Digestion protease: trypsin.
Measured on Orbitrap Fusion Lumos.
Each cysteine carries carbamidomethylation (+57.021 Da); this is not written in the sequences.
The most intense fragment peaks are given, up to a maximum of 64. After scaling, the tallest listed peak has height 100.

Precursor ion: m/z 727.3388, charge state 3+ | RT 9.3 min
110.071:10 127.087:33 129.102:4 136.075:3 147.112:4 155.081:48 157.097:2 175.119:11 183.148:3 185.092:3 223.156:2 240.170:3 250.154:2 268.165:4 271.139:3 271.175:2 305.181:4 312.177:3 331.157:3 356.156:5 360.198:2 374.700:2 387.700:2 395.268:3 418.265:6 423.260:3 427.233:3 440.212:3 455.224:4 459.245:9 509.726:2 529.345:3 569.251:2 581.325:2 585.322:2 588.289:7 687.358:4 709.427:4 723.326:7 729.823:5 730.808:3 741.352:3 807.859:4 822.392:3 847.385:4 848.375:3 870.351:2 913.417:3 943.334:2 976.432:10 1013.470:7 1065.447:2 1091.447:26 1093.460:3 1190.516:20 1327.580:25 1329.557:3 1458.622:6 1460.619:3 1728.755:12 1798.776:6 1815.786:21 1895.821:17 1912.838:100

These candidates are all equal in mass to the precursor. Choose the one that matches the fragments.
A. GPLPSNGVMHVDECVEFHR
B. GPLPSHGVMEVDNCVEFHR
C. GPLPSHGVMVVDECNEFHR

Answer: A, GPLPSNGVMHVDECVEFHR.

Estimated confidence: 0.99
Fragment ions:
m/z 175.119: y1
m/z 312.177: y2
m/z 459.245: y3
m/z 588.289: y4
m/z 687.358: y5
m/z 847.385: y6
m/z 976.432: y7
m/z 1091.447: y8
m/z 1190.516: y9
m/z 1327.580: y10
m/z 1458.622: y11
m/z 807.859: y13^2+
m/z 1728.755: y14
m/z 1815.786: y15
m/z 1912.838: y16
m/z 1013.470: y17^2+
m/z 155.081: b2
m/z 268.165: b3
m/z 1895.821: y16-NH3
m/z 250.154: b3-H2O
m/z 127.087: a2
m/z 240.170: a3
m/z 129.102: internal GV-CO
m/z 157.097: internal GV
m/z 185.092: internal PS
m/z 271.139: internal NGV
m/z 356.156: internal PSNG
m/z 455.224: internal PSNGV
m/z 110.071: imm(H)